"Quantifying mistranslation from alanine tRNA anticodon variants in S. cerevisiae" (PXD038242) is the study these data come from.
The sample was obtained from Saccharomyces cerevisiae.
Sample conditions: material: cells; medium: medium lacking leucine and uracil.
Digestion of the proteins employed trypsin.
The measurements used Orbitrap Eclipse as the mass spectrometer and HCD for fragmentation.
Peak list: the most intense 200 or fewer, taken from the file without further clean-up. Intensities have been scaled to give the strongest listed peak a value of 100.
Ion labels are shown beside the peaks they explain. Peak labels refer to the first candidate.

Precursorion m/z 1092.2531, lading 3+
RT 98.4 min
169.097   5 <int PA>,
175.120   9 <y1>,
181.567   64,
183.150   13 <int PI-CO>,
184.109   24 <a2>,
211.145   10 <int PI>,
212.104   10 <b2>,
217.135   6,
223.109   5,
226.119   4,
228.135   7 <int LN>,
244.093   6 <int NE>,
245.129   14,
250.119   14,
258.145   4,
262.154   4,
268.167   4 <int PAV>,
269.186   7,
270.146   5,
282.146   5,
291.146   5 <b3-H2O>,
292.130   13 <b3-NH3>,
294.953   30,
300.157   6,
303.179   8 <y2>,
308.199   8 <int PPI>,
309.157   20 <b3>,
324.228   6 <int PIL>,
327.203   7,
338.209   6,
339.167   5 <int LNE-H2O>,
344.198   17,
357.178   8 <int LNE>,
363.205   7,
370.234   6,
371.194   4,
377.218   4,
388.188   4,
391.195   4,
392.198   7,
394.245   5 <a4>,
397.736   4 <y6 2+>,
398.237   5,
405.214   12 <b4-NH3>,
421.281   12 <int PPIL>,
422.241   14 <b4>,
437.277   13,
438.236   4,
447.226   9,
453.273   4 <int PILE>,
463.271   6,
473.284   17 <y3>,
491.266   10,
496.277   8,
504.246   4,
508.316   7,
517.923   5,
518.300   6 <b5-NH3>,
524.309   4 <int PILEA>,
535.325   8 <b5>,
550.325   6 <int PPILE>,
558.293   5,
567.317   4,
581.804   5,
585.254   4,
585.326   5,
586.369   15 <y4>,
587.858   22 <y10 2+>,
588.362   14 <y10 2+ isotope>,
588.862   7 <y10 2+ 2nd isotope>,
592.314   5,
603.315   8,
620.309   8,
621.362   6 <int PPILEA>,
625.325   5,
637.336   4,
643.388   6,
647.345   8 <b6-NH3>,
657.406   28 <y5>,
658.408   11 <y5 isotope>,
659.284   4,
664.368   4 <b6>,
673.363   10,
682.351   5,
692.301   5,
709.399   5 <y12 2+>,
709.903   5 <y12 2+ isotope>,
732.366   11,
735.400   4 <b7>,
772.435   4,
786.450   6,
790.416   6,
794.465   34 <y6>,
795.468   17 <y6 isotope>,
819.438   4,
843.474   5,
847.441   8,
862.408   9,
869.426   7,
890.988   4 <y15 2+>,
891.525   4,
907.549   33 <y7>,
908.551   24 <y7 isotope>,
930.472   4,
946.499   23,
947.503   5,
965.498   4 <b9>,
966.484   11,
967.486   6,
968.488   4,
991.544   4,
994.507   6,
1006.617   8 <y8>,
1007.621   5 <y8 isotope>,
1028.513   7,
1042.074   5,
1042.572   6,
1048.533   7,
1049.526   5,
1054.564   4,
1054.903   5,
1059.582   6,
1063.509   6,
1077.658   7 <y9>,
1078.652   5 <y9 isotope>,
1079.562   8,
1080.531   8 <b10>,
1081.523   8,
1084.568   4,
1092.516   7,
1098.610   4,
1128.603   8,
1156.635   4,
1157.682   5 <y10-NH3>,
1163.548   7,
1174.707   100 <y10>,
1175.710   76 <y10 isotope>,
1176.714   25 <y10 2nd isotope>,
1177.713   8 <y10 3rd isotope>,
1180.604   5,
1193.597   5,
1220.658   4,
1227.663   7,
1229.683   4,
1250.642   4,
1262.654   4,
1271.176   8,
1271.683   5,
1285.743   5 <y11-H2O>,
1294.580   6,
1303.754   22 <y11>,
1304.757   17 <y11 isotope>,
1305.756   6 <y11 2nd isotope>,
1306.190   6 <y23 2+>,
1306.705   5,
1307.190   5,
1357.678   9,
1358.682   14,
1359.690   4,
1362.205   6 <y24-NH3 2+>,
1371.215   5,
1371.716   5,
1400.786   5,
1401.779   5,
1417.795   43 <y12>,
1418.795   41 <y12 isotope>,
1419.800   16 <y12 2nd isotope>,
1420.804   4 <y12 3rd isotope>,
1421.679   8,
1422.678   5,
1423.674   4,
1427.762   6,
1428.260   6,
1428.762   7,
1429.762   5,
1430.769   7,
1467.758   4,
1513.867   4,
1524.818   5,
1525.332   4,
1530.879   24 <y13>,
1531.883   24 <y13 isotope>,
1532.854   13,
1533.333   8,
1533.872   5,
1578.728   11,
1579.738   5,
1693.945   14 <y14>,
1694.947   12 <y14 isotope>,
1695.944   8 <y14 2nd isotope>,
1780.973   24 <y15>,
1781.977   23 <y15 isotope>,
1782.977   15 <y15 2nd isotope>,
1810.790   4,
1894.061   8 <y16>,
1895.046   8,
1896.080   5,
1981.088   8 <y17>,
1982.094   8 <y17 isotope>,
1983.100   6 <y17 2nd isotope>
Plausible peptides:
#1 NPPILEATEDLTSLSYLNEPAVLHAIK(+42.01)QR | almost certain
Elemental formula: C146H236N38O47
Calculated monoisotopic mass: 3273.7245 Da
Explained intensity: 56%
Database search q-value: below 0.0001
Protein: Myosin-2 (MYO2, P19524)
Observed mass: 3273.737 Da